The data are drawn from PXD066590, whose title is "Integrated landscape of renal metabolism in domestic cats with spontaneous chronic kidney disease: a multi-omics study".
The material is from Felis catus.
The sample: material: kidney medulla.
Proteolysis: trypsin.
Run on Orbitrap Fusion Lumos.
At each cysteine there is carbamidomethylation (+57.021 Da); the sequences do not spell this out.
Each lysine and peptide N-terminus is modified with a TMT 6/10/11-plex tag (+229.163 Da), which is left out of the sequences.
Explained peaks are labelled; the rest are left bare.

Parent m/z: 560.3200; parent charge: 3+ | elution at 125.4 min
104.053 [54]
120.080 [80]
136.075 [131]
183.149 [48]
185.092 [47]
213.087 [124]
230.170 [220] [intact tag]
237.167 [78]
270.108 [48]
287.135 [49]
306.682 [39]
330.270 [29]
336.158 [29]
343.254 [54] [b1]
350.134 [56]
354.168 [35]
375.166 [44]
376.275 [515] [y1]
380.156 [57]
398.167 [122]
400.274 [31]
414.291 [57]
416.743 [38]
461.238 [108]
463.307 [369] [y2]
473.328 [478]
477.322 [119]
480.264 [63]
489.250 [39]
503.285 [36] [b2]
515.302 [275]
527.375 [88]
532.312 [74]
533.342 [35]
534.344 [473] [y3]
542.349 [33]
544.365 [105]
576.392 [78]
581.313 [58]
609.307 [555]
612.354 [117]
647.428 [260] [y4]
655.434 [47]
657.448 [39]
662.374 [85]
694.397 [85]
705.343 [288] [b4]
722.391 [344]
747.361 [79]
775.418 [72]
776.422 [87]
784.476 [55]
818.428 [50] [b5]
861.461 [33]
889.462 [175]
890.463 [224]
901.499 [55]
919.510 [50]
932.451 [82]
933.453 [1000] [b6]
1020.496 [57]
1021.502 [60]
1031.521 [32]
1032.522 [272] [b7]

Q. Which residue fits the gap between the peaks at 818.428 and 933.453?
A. For a gap of 115.025, the match is aspartate (D), with residue mass 115.027.

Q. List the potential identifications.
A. ICSDLDVLASK, 99%
Looks chimeric with: GLDPYNMLAPK [z=3] - 400.274 b2; 473.328 y2; 515.302 b3; 544.365 y3; 612.354 b4; 657.448 y4; 775.418 b5; 889.462 b6; 1020.496 b7